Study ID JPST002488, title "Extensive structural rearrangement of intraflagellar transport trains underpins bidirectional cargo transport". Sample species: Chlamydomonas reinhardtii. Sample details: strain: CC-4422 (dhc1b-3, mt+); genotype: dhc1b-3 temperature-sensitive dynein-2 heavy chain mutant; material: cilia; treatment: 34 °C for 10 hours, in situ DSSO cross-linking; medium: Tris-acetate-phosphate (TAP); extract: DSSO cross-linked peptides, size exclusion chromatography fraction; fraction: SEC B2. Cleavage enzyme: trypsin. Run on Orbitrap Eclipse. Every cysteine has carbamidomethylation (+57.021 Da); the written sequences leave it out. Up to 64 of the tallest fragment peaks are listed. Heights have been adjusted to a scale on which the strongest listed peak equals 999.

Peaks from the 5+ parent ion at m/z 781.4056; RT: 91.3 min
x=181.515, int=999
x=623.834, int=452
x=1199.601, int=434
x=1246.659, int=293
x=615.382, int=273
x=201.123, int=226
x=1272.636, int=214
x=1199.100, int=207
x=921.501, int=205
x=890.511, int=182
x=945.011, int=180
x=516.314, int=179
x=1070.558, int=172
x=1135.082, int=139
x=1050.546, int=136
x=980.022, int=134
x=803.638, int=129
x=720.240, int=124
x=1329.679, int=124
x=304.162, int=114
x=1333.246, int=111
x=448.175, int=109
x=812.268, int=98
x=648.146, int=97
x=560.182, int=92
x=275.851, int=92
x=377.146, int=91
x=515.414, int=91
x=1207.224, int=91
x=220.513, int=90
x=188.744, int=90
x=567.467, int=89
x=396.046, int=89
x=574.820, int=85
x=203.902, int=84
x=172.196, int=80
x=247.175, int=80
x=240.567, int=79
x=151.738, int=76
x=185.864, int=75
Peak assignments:
201.123 a2
304.162 y2
516.314 y4
615.382 y5
623.834 y10^2
890.511 y7
945.011 b17^2
980.022 b18-17^2
1050.546 y8
1199.100 b21^2
1199.601 b21^2 M+1
1246.659 y10
1272.636 b22^2
Interpretation: DINLILSHIDVDRDGLVSYEEFIPVCFQVLVER
Probability: 0.90
Chemical formula: C176H276N44O54S | Calculated monoisotopic mass: 3901.9924 Da | Precursor error: -0.2 ppm | Intensity explained: 45% | Cleavages seen: 9 of 32 | Neutral mass: 3901.992 Da